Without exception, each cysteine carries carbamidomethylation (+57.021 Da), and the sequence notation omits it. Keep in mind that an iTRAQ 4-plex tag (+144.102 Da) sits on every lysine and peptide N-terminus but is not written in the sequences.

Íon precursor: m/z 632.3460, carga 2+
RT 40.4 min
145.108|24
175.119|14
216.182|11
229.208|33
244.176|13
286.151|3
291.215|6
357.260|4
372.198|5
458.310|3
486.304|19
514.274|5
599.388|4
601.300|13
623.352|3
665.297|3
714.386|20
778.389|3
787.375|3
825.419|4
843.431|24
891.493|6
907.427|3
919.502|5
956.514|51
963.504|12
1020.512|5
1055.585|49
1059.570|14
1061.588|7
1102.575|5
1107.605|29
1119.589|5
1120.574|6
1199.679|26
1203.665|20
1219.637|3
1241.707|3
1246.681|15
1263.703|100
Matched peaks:
m/z 175.119: y1+
m/z 665.297: y6+
m/z 778.389: y7+
m/z 907.427: y8+
m/z 1020.512: y9+
m/z 244.176: b1+
m/z 357.260: b2+
m/z 486.304: b3+
m/z 599.388: b4+
m/z 286.151: y2-NH3+
m/z 514.274: y5-CH4SO+
m/z 601.300: y6-CH4SO+
m/z 714.386: y7-CH4SO+
m/z 843.431: y8-CH4SO+
m/z 956.514: y9-CH4SO+
m/z 216.182: a1+
m/z 458.310: a3+
m/z 145.108: cleaved tag
First choice: VLEISGM[Oxidation]AQR (prob. 0.99)
Modified residues: oxidation on M7 | Formula: C50[13C]3H94N15[15N]O17S | Precursor error: -0.0 ppm | Cleavages seen: 5 of 9 | Neutral mass: 1262.677 Da | Stretches of unproven order: S5-Q9

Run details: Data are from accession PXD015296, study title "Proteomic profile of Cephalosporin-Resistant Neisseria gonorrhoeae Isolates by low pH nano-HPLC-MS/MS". Source organism: Neisseria gonorrhoeae. Sample details: material: cells; medium: GC agar; time: 20 h growth; extract: whole-cell lysate, tryptic peptides; itraq channels: reference strain ATCC 49226 (114) and three cephalosporin-resistant clinical isolates (115, 116, 117). The peptides result from digestion with trypsin. The instrument in this experiment was Q Exactive.